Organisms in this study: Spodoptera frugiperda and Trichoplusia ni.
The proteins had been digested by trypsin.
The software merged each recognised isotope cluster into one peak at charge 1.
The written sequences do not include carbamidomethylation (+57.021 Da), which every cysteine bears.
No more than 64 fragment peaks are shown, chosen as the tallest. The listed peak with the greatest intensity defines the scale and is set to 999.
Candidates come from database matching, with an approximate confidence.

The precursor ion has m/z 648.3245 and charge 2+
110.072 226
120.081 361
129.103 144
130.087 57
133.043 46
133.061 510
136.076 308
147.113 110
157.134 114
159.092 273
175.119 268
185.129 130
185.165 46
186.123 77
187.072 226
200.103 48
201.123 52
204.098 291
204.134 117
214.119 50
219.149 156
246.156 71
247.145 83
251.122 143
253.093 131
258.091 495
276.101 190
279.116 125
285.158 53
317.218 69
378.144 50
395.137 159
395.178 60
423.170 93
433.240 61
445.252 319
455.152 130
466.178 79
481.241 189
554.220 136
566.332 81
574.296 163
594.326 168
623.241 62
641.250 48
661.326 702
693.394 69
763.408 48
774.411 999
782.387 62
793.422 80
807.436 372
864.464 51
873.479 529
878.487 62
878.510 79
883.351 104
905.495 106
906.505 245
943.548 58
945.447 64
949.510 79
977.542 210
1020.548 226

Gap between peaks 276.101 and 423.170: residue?
For a gap of 147.069, the match is phenylalanine (F), with residue mass 147.068.

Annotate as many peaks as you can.
- y1 +R, 175.119
- y2 +A, 246.156
- y4 +AQ, 445.252
- y5 +E, 574.296
- y6 +S, 661.326
- y7 +L, 774.411
- y8 +V, 873.479
- y9 +F, 1020.548
- b3 +GSM, 276.101
- b4 +F, 423.170
- b3-H2O, 258.091
- a4, 395.178
- int AQ, 200.103
- int LS, 201.123
- int FV-CO, 219.149
- int FV, 247.145
- int MF-CO, 251.122
- int MF, 279.116
- F immonium, 120.081

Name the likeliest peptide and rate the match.
GSMFVLSEAQAR
Assignment confidence: 99%

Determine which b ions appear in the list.
b3 and b4.

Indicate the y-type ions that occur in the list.
y1, y2, y4, y5, y6, y7, y8 and y9.

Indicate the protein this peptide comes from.
Protein-L-histidine N-pros-methyltransferase (LOC118272385, A0A9R0ETR3, Spodoptera frugiperda), residues 141 to 152 (other genes whose proteins hold it: 2).